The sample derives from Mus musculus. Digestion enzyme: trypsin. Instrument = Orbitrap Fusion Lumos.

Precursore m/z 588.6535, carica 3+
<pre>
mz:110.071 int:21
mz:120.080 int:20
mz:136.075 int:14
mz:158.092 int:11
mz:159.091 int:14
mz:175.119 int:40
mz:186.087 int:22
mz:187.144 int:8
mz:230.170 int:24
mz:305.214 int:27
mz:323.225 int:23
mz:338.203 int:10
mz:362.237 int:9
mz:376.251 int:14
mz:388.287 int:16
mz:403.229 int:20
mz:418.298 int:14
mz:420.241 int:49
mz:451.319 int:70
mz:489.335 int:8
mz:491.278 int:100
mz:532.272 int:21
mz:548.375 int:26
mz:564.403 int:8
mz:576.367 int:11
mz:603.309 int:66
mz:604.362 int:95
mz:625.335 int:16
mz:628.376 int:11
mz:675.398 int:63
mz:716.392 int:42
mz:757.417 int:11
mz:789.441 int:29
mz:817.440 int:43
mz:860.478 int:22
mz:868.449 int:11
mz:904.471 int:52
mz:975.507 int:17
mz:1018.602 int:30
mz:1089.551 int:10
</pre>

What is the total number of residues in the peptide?
Its length is 14 residues.

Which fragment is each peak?
y1 +R	175.119
y3 +VE	403.229
y4 +E	532.272
y5 +A	603.309
y6 +L	716.392
y7 +T	817.440
y8 +S	904.471
y9 +A	975.507
y10 +N	1089.551
b1 +[+304.2071]-N[+0.9840]	420.241
b2 +A	491.278
b3 +I	604.362
b4 +A	675.398
b5 +N	789.441
b6 +A	860.478
y1-NH3	158.092
a3	576.367
internal-AN	186.087
whole tag	305.214

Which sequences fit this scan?
[+304.2071]-N[+0.9840]AIANASTLAEVER
P(correct): 99%
Lower-ranked matches: none in contention

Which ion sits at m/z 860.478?
The ion b6 gives the peak at m/z 860.478; it corresponds to the first 6 residues (NAIANA), charge 1+.

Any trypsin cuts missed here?
None.

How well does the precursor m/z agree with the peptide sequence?
The expected m/z is 588.6535, making the error 0.0 ppm.